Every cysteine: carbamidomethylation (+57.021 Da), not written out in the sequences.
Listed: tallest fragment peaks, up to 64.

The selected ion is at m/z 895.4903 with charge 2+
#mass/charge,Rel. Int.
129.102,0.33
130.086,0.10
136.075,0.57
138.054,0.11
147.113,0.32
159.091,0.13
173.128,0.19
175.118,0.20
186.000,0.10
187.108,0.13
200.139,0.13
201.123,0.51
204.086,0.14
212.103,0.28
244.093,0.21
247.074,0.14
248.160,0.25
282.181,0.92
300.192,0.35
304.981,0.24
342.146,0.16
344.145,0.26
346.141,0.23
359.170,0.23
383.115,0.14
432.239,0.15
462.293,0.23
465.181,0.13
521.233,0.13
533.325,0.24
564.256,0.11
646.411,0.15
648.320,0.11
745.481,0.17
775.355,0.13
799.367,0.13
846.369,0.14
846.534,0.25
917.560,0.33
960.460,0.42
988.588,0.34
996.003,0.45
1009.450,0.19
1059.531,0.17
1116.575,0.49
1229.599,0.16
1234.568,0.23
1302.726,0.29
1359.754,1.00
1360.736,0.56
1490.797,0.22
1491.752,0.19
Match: ISVMGGEQAATVLATITK - secure, 99%
Modified residues: none; Theoretical neutral mass: 1788.9655 Da; Intensity explained: 49%; Backbone bonds with an ion: 13 of 17; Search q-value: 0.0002; Neutral mass: 1788.966 Da; Residues the ladder does not order: I1-S2, G6-Q8, T15-I16
What each peak is:
y1	147.113
y2	248.160
y4	462.293
y5	533.325
y6	646.411
y7	745.481
y8	846.534
y9	917.560
y10	988.588
y13	1302.726
y14	1359.754
y15	1490.797
b2	201.123
b3	300.192
y1-H2O	129.102
y1-NH3	130.086
b3-H2O	282.181
a2	173.128
int. SV	187.108
int. GGE	244.093

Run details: The sample was digested using trypsin. Acquisition: HCD on Q Exactive HF-X.